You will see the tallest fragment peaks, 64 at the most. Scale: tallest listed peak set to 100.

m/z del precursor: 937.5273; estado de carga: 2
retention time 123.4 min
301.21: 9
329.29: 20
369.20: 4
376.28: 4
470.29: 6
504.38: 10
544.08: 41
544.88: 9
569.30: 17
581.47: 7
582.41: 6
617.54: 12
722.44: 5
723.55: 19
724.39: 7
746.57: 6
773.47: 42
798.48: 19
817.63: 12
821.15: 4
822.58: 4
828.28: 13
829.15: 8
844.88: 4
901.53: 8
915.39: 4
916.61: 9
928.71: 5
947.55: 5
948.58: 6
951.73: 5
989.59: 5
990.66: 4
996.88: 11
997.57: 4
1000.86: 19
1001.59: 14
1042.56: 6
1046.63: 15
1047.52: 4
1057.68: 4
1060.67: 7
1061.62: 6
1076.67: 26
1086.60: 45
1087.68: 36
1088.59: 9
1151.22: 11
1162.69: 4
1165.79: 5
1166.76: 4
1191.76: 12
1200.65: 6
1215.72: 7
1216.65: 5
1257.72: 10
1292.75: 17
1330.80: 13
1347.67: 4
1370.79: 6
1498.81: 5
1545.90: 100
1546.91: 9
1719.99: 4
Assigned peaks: y1 +K(+229.16) at 376.28; y2 +Q at 504.38; y3 +I at 617.54; y4 +E at 746.57; y5 +A at 817.63; y6 +V at 916.61; y7 +C(+57.02) at 1076.67; y8 +D at 1191.76; y9 +T at 1292.75; y12 +PGV at 1545.90; y12^2 at 773.47; b1 +(+229.16)-V at 329.29; b4 +PGV at 582.41; b6 +TD at 798.48; b8 +C(+57.02)V at 1057.68; b10 +AE at 1257.72; b11 +I at 1370.79; b12 +Q at 1498.81; a1 at 301.21; prec-H2O^2 at 928.71; y12 13C at 1546.91
Peptide call: (+229.16)-VPGVTDC(+57.02)VAEIQK(+229.16)
Conf.: 0.99
Monoisotopic mass: 1873.0385 Da
Error: +0.8 ppm
Matched intensity: 44%
Backbone bonds with an ion: 10 of 12
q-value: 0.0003
Taxon: Homo sapiens
Observed mass: 1873.040 Da
Stretches of unproven order: P2-V4

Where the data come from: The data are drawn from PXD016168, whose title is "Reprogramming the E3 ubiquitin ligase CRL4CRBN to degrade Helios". The biological material was derived from Homo sapiens. Recorded for this sample: run type: fraction series; strain: Jurkat; material: cells; health: T-cell acute lymphoblastic leukemia cell line; time: 4 hours; tmt channels: vehicle (DMSO) x3, ALV1 1 µM, ALV2 1 µM; fraction: 13. Protein digestion was performed with trypsin. Fragmentation was carried out by CID, with Orbitrap Fusion Lumos as the instrument. Fragments were measured at unit resolution, so match them within 0.5 m/z.